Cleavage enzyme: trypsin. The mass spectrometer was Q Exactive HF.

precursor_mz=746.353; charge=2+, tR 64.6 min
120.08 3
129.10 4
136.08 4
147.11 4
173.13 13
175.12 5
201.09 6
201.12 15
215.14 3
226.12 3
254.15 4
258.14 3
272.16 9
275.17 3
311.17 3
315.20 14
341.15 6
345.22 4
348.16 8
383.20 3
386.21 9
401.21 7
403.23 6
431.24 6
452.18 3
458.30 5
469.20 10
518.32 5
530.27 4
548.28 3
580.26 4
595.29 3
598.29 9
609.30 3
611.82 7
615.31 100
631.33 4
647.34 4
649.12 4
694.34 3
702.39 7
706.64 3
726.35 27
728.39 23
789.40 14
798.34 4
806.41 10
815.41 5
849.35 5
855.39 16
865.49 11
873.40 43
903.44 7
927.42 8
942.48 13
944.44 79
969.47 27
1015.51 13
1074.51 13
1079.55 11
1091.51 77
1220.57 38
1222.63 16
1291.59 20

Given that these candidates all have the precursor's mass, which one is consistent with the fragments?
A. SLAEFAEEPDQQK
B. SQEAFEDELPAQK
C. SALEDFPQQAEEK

A, which is SLAEFAEEPDQQK.

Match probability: 99%
Assignments:
| m/z | ion |
|---|---|
| 120.08 | Imm-F |
| 129.10 | y1-H2O |
| 147.11 | y1 |
| 173.13 | a2 |
| 201.09 | int(AE) |
| 201.12 | b2 |
| 254.15 | b3-H2O |
| 258.14 | y2-NH3 |
| 272.16 | b3 |
| 275.17 | y2 |
| 341.15 | int(PDQ) |
| 348.16 | int(AEF) |
| 383.20 | b4-H2O |
| 386.21 | y3-NH3 |
| 401.21 | b4 |
| 403.23 | y3 |
| 469.20 | int(PDQQ) |
| 530.27 | b5-H2O |
| 548.28 | b5 |
| 598.29 | y5-NH3 |
| 615.31 | y5 |
| 726.35 | y6-H2O |
| 855.39 | y7-H2O |
| 873.40 | y7 |
| 927.42 | y8-NH3 |
| 944.44 | y8 |
| 1091.51 | y9 |
| 1291.59 | y11 |